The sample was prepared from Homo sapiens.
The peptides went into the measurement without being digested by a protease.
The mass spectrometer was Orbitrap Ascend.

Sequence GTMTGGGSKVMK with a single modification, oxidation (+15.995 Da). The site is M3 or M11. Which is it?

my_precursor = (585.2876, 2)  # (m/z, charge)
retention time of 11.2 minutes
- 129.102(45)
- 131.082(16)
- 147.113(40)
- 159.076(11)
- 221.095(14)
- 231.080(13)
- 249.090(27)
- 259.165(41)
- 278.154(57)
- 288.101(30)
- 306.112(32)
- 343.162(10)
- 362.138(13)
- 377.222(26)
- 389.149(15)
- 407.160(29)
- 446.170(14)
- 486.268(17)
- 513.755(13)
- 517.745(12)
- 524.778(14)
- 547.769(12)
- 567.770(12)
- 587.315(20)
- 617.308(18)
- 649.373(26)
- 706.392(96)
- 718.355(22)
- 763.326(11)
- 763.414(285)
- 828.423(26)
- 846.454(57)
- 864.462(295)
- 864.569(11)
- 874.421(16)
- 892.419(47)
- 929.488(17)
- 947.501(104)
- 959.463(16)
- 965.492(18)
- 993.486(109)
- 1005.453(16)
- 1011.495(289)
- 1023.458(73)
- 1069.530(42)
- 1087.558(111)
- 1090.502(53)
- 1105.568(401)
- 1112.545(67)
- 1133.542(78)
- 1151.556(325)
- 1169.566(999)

The modified site is M3, giving GTM[Oxidation]TGGGSKVMK. There is a fit between y7 at 706.392, y8 at 763.414 and y9 at 864.462 and M3, and none between y7 at 706.392, y8 at 763.414 and y9 at 864.462 and M11.

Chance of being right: 99%
Peak labels:
  1169.566 precursor
  864.462 y9
  1011.495 y10
  763.414 y8
  993.486 y10-H2O
  947.501 y10-CH4SO
  706.392 y7
  1023.458 b11
  1112.545 y11
  846.454 y9-H2O
  278.154 y2
  892.419 b10
  129.102 y1-H2O
  147.113 y1
  306.112 b3
  288.101 b3-H2O
  407.160 b4
  377.222 y3
  828.423 b10-CH4SO
  649.373 y6
  131.082 a2
  959.463 b11-CH4SO
  1005.453 b11-H2O
  389.149 b4-H2O
  446.170 b5-H2O
  547.769 y11-H2O++
  159.076 b2
  343.162 b4-CH4SO